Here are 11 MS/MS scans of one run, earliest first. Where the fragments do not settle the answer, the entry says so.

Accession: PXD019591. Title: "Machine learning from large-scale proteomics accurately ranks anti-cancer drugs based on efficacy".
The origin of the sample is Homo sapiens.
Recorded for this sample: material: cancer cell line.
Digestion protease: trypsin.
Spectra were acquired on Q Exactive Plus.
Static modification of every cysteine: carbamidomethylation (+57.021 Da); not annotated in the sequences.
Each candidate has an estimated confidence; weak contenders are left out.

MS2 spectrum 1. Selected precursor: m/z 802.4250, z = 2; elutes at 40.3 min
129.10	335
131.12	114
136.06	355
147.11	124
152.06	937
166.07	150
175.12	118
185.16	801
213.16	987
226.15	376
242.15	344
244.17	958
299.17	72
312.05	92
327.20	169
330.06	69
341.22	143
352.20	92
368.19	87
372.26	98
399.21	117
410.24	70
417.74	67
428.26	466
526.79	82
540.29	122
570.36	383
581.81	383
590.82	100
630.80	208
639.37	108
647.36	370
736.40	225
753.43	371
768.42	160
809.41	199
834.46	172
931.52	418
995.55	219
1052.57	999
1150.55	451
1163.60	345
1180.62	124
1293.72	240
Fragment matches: 147.11 is y(1) +K; 244.17 is y(2) +P; 372.26 is y(3) +K; 570.36 is y(5) +PT; 1150.55 is y(11); 213.16 is b(2) +IV; 129.10 is y(1)-H2O; 226.15 is y(2)-H2O; 768.42 is y(7)-H3PO4; 995.55 is y(10)-H3PO4; 1052.57 is y(11)-H3PO4; 526.79 is y(11)-H3PO4++; 1180.62 is y(12)-H3PO4; 590.82 is y(12)-H3PO4++; 630.80 is y(12)-H2O++; 1293.72 is y(13)-H3PO4; 647.36 is y(13)-H3PO4++; 185.16 is a(2); 753.43 is precursor-H3PO4++; 242.15 is int LQ; 299.17 is int LQG; 327.20 is int PTK; 341.22 is int VLQ
Proposed peptide: IVLQGGGLES[Phospho]PTKPK
Est. probability: 0.99
Elemental formula: C68H119N18O24P; Share of listed intensity explained: 63%; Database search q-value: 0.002; Order not fixed by the main ion series: I1-V2, L3-Q4, G5-S10, P11-T12

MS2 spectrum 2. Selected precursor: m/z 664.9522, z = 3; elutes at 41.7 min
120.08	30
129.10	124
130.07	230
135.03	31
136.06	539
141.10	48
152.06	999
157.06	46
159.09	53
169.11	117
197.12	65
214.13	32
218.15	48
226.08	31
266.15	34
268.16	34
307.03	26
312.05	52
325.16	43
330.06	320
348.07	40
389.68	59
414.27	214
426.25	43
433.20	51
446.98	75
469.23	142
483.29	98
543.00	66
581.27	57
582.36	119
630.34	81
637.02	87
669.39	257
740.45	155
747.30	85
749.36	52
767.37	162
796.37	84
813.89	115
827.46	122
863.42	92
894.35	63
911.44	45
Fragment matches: 218.15 is y(2) +AK; 414.27 is y(4) +PV; 581.27 is y(5) +S[Phospho]; 767.37 is y(7) +SV; 214.13 is b(2) +GR; 894.35 is b(7); 129.10 is y(1)-H2O; 483.29 is y(5)-H3PO4; 582.36 is y(6)-H3PO4; 669.39 is y(7)-H3PO4; 749.36 is y(7)-H2O; 827.46 is y(9)-H3PO4; 469.23 is b(4)-H3PO4; 747.30 is b(6)-H2O; 796.37 is b(7)-H3PO4; 268.16 is int PVA
Proposed peptide: GRWS[Phospho]PTESSSASVS[Phospho]PVAK
Est. probability: 0.98
Elemental formula: C78H127N23O34P2; Share of listed intensity explained: 32%; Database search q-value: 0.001; Order not fixed by the main ion series: G1-R2, W3-E7, S8-A11, S12-V13, P15-V16, A17-K18

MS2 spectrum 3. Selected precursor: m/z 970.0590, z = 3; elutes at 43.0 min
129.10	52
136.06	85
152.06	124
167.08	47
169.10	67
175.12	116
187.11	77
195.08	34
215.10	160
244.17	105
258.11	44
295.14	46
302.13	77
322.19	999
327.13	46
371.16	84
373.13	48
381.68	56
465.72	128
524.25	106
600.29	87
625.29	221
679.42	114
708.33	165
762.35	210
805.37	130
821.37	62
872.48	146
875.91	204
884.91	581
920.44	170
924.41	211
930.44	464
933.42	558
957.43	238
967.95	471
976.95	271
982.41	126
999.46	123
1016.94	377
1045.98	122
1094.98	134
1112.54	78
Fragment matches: 175.12 is y(1) +R; 322.19 is y(2) +F; 625.29 is y(5) +TSD; 762.35 is y(6) +H; 381.68 is y(6)++; 930.44 is y(8) +PA; 465.72 is y(8)++; 215.10 is b(2) +VD; 302.13 is b(3) +S; 999.46 is y(9)-H3PO4; 600.29 is y(11)-H3PO4++; 708.33 is y(13)-H3PO4++; 884.91 is y(16)-H3PO4++; 1016.94 is y(18)-H3PO4++; 371.16 is b(4)-H2O; 187.11 is a(2); 169.10 is int PA
Proposed peptide: VDSSTNSSPS[Phospho]PQQSESLS[Phospho]PAHTSDFR
Est. probability: 0.55
Other possibilities: VDSSTNSS[Phospho]PSPQQSESLS[Phospho]PAHTSDFR (prob. 0.30); VDSSTNS[Phospho]SPSPQQSESLS[Phospho]PAHTSDFR (prob. 0.10)
The doubt is over which residue is modified.

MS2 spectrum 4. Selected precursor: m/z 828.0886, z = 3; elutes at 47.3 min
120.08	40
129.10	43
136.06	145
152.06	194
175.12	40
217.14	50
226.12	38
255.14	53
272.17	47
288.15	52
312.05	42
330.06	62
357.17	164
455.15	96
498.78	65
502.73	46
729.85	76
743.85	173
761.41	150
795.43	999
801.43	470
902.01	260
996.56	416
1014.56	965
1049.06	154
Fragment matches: 175.12 is y(1) +R; 272.17 is y(2) +P; 996.56 is y(10); 498.78 is y(10)++; 902.01 is y(19)++; 1014.56 is y(21)++ +PQ; 288.15 is b(2) +MR; 455.15 is b(3) +S[Phospho]; 502.73 is b(8)++; 743.85 is b(14)++; 255.14 is y(2)-NH3; 1049.06 is y(22)-H3PO4++; 357.17 is b(3)-H3PO4; 795.43 is precursor-H3PO4+++; 226.12 is int PQ; 120.08 is F immonium
Proposed peptide: MRS[Phospho]PQPARPGSAAVPGAAFAPIPR
Est. probability: 0.90
Elemental formula: C106H173N34O31PS; Share of listed intensity explained: 75%; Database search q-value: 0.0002; Order not fixed by the main ion series: M1-R2, P4-Q5, P6-R8, P9-V14, P15-I22

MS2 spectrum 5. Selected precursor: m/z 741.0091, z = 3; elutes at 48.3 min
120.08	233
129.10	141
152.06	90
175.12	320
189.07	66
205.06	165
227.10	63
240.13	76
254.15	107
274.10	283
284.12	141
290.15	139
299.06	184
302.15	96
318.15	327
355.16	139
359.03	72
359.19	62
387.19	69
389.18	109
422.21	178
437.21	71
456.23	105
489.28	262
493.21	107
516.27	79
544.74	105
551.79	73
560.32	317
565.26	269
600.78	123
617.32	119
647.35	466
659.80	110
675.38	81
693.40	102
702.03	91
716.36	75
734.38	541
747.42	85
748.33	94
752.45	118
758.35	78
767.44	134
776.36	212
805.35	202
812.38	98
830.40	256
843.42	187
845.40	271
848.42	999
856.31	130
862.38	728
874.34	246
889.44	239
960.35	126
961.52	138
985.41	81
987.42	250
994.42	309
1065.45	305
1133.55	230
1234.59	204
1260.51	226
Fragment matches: 175.12 is y(1) +R; 489.28 is y(4) +SLN; 560.32 is y(5) +A; 647.35 is y(6) +S; 734.38 is y(7) +S; 848.42 is y(8) +N; 1133.55 is y(11) +GDI; 1234.59 is y(12) +T; 874.34 is b(7); 987.42 is b(8) +I; 544.74 is b(9)++ +T; 1260.51 is b(11) +GD; 716.36 is y(7)-H2O; 240.13 is b(2)-NH3; 120.08 is b(2)-H2O++; 776.36 is b(7)-H3PO4; 889.44 is b(8)-H3PO4; 274.10 is int TGD; 359.19 is int SASL; 387.19 is int ITGD
Proposed peptide: KQSES[Phospho]SFITGDINSSASLNR
Est. probability: 0.45
Other possibilities: KQS[Phospho]ESSFITGDINSSASLNR (prob. 0.40); KQSESS[Phospho]FITGDINSSASLNR (prob. 0.10)
The doubt is over which residue is modified.

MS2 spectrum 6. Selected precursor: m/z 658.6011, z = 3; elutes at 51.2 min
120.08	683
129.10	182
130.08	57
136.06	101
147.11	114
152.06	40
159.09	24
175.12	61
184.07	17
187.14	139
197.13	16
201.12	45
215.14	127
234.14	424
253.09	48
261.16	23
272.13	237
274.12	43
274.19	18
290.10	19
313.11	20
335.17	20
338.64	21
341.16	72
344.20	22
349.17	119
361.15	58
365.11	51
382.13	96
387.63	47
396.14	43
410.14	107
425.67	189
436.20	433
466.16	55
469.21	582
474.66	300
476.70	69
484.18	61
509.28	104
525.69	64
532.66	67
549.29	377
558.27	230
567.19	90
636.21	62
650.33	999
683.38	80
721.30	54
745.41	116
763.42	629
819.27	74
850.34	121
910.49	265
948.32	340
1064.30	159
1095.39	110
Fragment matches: 147.11 is y(1) +K; 234.14 is y(2) +S; 349.17 is y(3) +D; 436.20 is y(4) +S; 549.29 is y(5) +I; 650.33 is y(6) +T; 763.42 is y(7) +L; 910.49 is y(8) +F; 272.13 is b(2) +RD; 567.19 is b(4) +S[Phospho]Q; 1064.30 is b(8); 532.66 is b(8)++; 129.10 is y(1)-H2O; 130.08 is y(1)-NH3; 745.41 is y(7)-H2O; 341.16 is b(3)-H3PO4; 469.21 is b(4)-H3PO4; 636.21 is b(5)-H3PO4; 187.14 is int LT-CO; 197.13 is int LT-H2O; 201.12 is int IS; 215.14 is int LT; 261.16 is int FL; 290.10 is int SDS; 120.08 is F immonium
Proposed peptide: RDS[Phospho]QS[Phospho]SNEFLTISDSK
Est. probability: 0.55
Other possibilities: RDS[Phospho]QSS[Phospho]NEFLTISDSK (prob. 0.45)
The doubt is over which residue is modified.

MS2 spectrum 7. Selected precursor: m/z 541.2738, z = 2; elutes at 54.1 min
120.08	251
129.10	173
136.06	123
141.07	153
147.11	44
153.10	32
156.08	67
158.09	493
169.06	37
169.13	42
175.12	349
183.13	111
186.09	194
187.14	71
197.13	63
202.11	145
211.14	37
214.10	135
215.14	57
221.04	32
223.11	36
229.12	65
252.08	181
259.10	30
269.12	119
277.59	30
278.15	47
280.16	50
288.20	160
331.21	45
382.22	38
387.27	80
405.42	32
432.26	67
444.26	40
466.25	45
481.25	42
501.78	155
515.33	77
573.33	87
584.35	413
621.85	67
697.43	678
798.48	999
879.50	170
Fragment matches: 175.12 is y(1) +R; 288.20 is y(2) +L; 387.27 is y(3) +V; 515.33 is y(4) +Q; 186.09 is b(2) +NA; 584.35 is y(5)-H3PO4; 697.43 is y(6)-H3PO4; 798.48 is y(7)-H3PO4; 169.06 is b(2)-NH3; 269.12 is b(3)-H2O; 158.09 is a(2); 187.14 is int TL-CO; 197.13 is int TL-H2O; 215.14 is int TL
Proposed peptide: NATLS[Phospho]QVLR
Est. probability: 0.99
Elemental formula: C42H77N14O17P; Share of listed intensity explained: 60%; Order not fixed by the main ion series: N1-A2, T3-S5

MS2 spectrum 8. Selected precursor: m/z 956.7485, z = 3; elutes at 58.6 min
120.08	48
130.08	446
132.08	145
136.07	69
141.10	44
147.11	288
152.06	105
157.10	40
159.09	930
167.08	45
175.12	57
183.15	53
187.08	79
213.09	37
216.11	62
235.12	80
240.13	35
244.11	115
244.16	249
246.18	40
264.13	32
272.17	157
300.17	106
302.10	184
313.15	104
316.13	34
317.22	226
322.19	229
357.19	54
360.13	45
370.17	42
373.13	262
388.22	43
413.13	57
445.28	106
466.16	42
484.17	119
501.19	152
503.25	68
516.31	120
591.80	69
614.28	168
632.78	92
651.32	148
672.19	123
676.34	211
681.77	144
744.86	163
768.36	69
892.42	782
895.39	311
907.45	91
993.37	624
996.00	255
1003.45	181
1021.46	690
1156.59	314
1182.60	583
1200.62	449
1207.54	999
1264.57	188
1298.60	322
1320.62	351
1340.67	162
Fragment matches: 147.11 is y(1) +K; 246.18 is y(2) +V; 317.22 is y(3) +A; 445.28 is y(4) +Q; 516.31 is y(5) +A; 676.34 is y(6) +C; 892.42 is y(8) +SE; 1021.46 is y(9) +E; 1207.54 is y(10) +W; 1320.62 is y(11) +L; 322.19 is b(3) +LAH; 993.37 is b(8); 681.77 is b(12)++; 1003.45 is y(9)-H2O; 651.32 is b(6)-H3PO4; 895.39 is b(8)-H3PO4; 632.78 is b(12)-H3PO4++; 213.09 is int DP; 235.12 is int HP; 244.11 is int GW; 272.17 is int WL-CO; 300.17 is int WL; 313.15 is int PSQ; 316.13 is int WE; 360.13 is int CAQ; 370.17 is int PSQG; 672.19 is int PS[Phospho]YED; 159.09 is W immonium
Proposed peptide: LAHPS[Phospho]YEDPSQGWLWESECAQAVK
Est. probability: 0.99
Elemental formula: C124H179N32O43PS; Share of listed intensity explained: 58%; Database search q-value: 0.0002; Order not fixed by the main ion series: L1-H3, P4-D8, P9-G12, S17-E18

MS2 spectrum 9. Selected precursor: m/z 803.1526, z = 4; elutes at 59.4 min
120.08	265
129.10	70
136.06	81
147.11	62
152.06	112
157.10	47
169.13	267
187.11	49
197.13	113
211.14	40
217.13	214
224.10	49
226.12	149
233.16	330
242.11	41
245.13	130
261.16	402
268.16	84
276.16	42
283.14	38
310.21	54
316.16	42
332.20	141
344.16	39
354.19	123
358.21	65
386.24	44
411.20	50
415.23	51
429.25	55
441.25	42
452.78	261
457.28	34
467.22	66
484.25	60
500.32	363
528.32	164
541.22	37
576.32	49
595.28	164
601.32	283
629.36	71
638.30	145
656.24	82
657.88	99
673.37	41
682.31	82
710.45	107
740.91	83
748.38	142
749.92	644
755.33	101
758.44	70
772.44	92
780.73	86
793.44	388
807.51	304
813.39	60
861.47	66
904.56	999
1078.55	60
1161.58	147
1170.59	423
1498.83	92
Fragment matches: 147.11 is y(1) +K; 500.32 is y(4) +PQK; 710.45 is y(6) +PL; 807.51 is y(7) +P; 904.56 is y(8) +P; 452.78 is y(8)++; 629.36 is y(11)++ +PQQ; 657.88 is y(12)++ +G; 1498.83 is y(14) +PS; 749.92 is y(14)++; 793.44 is y(15)++ +S; 813.39 is y(23)+++; 261.16 is b(2) +LF; 332.20 is b(3) +A; 429.25 is b(4) +P; 528.32 is b(5) +V; 772.44 is b(7) +PF; 129.10 is y(1)-H2O; 386.24 is y(3)-NH3; 740.91 is y(14)-H2O++; 1078.55 is y(21)-H3PO4++; 1170.59 is y(23)-H3PO4++; 233.16 is a(2); 187.11 is int VS; 197.13 is int PV; 211.14 is int PL; 217.13 is int PF-CO; 224.10 is int PSG-H2O; 226.12 is int PQ; 242.11 is int PSG; 245.13 is int PF; 268.16 is int APV; 283.14 is int GPQ; 316.16 is int FAP; 411.20 is int GPQQ; 415.23 is int FAPV; 441.25 is int PVPF; 467.22 is int PSGPQ; 595.28 is int PSGPQQ; 120.08 is F immonium
Proposed peptide: LFAPVPFPSGS[Phospho]TEDVSPSGPQQPPPLPQKK
Est. probability: 0.60
Other possibilities: LFAPVPFPSGST[Phospho]EDVSPSGPQQPPPLPQKK (prob. 0.30); LFAPVPFPS[Phospho]GSTEDVSPSGPQQPPPLPQKK (prob. 0.05)
The doubt is over which residue is modified.

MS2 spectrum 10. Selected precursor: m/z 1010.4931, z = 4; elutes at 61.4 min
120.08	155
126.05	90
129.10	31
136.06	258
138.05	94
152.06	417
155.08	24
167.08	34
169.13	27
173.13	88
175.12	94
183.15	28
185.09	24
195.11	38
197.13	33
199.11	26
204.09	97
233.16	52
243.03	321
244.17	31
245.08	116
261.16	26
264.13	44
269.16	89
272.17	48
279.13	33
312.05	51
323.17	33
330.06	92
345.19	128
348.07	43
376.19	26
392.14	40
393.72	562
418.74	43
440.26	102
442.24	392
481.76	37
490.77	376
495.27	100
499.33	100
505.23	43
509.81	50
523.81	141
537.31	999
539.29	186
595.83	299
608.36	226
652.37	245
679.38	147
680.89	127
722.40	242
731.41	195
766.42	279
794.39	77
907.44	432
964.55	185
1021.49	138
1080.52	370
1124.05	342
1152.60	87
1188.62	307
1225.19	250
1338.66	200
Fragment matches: 175.12 is y(1) +R; 440.26 is y(4) +PPA; 537.31 is y(5) +P; 269.16 is y(5)++; 608.36 is y(6) +A; 679.38 is y(7) +A; 766.42 is y(8) +S; 1152.60 is y(12); 1338.66 is y(13) +W; 495.27 is b(5); 345.19 is b(7)++ +PP; 393.72 is b(8)++ +P; 442.24 is b(9)++ +P; 490.77 is b(10)++ +P; 539.29 is b(11)++ +P; 595.83 is b(12)++ +L; 652.37 is b(13)++ +L; 680.89 is b(14)++ +G; 731.41 is b(15)++ +T; 481.76 is b(10)-H2O++; 722.40 is b(15)-H2O++; 167.08 is int SP-H2O; 185.09 is int SP; 195.11 is int PP; 199.11 is int PT
Proposed peptide: GSPPRPPPPPPLLGTVSS[Phospho]PSSS[Phospho]PTHLWTGEVSAAPPPAR
Est. probability: 0.30
Other possibilities: GSPPRPPPPPPLLGTVSS[Phospho]PSS[Phospho]SPTHLWTGEVSAAPPPAR (prob. 0.10); GSPPRPPPPPPLLGTVSSPSS[Phospho]S[Phospho]PTHLWTGEVSAAPPPAR (prob. 0.05); GSPPRPPPPPPLLGTVSS[Phospho]PS[Phospho]SSPTHLWTGEVSAAPPPAR (prob. 0.05); other (prob. 0.50)
The doubt is over which residue is modified.

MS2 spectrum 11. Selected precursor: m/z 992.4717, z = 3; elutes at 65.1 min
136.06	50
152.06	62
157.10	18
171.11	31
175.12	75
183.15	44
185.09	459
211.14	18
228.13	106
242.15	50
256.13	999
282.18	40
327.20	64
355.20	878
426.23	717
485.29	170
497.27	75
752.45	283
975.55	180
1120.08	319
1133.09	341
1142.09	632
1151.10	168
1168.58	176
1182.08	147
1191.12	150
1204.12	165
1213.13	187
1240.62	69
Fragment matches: 175.12 is y(1) +R; 485.29 is y(4) +PGR; 752.45 is y(7) +PGL; 185.09 is b(2) +[Acetyl]-AA; 256.13 is b(3) +A; 355.20 is b(4) +V; 426.23 is b(5) +A; 497.27 is b(6) +A; 975.55 is y(10)-H3PO4; 157.10 is a(2); 228.13 is a(3); 327.20 is a(4); 171.11 is int AV; 183.15 is int PL-CO; 211.14 is int PL; 242.15 is int AAV; 282.18 is int APL
Proposed peptide: [Acetyl]-AAAVAAPLAAGGEEAAATTS[Phospho]VPGS[Phospho]PGLPGRR
Est. probability: 0.45
Other possibilities: [Acetyl]-AAAVAAPLAAGGEEAAATT[Phospho]SVPGS[Phospho]PGLPGRR (prob. 0.20); [Acetyl]-AAAVAAPLAAGGEEAAAT[Phospho]TSVPGS[Phospho]PGLPGRR (prob. 0.20)
The doubt is over which residue is modified.